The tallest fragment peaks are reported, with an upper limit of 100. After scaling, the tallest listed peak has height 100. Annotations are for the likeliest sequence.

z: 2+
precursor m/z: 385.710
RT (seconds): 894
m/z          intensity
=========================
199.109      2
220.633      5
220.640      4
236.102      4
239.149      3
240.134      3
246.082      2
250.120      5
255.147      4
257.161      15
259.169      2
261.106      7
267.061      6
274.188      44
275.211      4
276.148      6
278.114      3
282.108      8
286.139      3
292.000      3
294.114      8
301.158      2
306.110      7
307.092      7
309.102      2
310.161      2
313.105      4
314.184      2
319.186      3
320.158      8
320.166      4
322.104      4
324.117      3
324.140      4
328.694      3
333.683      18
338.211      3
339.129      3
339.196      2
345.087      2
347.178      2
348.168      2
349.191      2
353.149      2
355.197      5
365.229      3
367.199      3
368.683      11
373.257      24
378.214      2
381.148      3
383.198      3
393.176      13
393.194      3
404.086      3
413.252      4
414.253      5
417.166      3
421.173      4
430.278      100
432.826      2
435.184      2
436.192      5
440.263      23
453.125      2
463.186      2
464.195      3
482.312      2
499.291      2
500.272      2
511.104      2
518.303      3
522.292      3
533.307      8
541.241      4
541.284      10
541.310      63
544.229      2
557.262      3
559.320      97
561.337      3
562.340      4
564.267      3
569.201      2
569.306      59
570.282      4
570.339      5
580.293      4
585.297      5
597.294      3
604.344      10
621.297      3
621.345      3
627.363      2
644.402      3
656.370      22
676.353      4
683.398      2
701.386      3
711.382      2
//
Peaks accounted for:
274.188: y2
373.257: y3
430.278: y4
559.320: y5
656.370: y6
328.694: y6^2
257.161: y2-NH3
413.252: y4-NH3
541.310: y5-H2O
324.117: b3-NH3
286.139: int. EGV
Top hit: NPEGVVR [0.99]
Modified residues: none | Elemental formula: C32H55N11O11 | Monoisotopic mass: 769.4083 Da | Share of listed intensity explained: 47% | Bond coverage: 5 of 6 | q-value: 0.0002 | From protein: Chemotaxis protein CheA (cheAI, A0A0H3C5E9) | Residues: 496-502 | Protein's organism: Caulobacter vibrioides

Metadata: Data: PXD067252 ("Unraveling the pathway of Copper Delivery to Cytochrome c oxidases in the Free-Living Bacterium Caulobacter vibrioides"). Taxonomy: Caulobacter vibrioides NA1000. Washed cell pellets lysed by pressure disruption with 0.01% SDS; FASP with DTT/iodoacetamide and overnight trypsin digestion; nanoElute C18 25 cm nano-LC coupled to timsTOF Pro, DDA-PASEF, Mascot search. The sample: strain: NA1000; material: whole cells. The sample was digested using trypsin. Instrument for these spectra: timsTOF Pro.